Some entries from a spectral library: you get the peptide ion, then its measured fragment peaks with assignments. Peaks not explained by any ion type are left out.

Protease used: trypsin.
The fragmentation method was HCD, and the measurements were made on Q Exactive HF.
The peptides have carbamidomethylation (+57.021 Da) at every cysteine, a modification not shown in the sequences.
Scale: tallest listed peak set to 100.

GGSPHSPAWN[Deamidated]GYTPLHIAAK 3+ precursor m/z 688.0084
749.465 (I=100.0) (y7)
159.091 (I=84.0) (imm W)
691.315 (I=48.1) (b8)
877.392 (I=43.2) (b9)
523.225 (I=37.6) (b6)
539.333 (I=34.2) (y5)
348.201 (I=30.6) (int PLH)
375.236 (I=28.9) (y7^2+)
1049.444 (I=26.7) (b11)
235.119 (I=24.5) (int PH)
850.524 (I=22.7) (y8)
461.287 (I=21.2) (int PLHI)
603.359 (I=20.9) (int PLHIAA)
147.112 (I=20.9) (y1)
289.186 (I=20.0) (y3)
1185.621 (I=19.5) (y11)
532.323 (I=19.5) (int PLHIA)
402.271 (I=17.1) (y4)
673.303 (I=16.3) (b8-18)
436.191 (I=14.8) (b5)
251.149 (I=14.7) (int LH)
505.218 (I=14.0) (b6-18)
169.097 (I=13.4) (int PA)
218.149 (I=13.0) (y2)
652.419 (I=12.9) (y6)
1070.602 (I=12.0) (y10)
849.399 (I=10.9) (a9)
223.155 (I=10.1) (int LH-28)
495.231 (I=8.7) (a6)
P(correct): 99%